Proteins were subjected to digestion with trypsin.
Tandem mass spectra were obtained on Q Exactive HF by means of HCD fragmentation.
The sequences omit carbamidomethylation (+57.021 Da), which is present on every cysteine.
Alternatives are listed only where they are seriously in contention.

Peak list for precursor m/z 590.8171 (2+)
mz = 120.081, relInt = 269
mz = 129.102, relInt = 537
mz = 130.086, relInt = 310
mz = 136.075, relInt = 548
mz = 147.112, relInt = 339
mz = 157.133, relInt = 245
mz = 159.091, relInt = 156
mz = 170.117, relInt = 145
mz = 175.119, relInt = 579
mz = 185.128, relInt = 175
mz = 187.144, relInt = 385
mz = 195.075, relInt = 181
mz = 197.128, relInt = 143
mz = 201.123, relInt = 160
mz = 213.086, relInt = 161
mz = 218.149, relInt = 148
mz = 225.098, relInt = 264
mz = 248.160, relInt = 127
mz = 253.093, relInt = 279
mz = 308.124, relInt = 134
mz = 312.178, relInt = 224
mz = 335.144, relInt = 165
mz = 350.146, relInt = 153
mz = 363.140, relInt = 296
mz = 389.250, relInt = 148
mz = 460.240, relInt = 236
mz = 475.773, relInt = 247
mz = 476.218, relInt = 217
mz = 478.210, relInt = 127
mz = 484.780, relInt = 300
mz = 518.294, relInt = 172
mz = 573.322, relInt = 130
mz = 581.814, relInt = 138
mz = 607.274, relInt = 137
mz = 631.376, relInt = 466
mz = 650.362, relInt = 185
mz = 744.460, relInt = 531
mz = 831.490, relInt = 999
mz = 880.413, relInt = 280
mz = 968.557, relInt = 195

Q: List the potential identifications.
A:
* PDHSIIETLR | 0.99

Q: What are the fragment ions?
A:
y1	175.119
y3	389.250
y4	518.294
y5	631.376
y6	744.460
y7	831.490
y8	968.557
y8 2+	484.780
b2	213.086
b3	350.146
y8-H2O 2+	475.773
b2-H2O	195.075
prec-H2O 2+	581.814
internal-SI	201.123
internal-HS	225.098
internal-DH	253.093

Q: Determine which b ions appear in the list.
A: b2 and b3.

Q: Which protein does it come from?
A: Heat shock protein HSP 90-alpha (Hsp90aa1, P07901), residues 639 to 648.

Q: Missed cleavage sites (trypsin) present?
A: No, none.

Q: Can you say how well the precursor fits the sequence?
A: The computed m/z is 590.8197; the error is therefore -4.3 ppm.